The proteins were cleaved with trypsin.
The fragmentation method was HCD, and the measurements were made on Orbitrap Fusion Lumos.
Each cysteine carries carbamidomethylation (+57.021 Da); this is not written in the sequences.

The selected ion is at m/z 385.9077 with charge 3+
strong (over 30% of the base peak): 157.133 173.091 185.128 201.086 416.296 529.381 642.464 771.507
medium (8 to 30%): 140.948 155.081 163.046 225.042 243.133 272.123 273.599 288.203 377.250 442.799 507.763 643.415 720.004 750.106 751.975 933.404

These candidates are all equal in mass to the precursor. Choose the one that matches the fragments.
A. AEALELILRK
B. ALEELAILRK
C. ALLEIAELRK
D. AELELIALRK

A - AEALELILRK. b and y ions with a match: 7 for A, 3 for B, 2 for C and 2 for D.

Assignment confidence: 0.99
Assigned peaks: 416.30 y3 +LRK, 529.38 y4 +I, 642.46 y5 +L, 771.51 y6 +E, 442.80 y7^2 +L, 201.09 b2 +AE, 272.12 b3 +A, 377.25 y6-H2O^2, 173.09 a2, 157.13 internal-AL-CO, 185.13 internal-AL, 243.13 internal-LE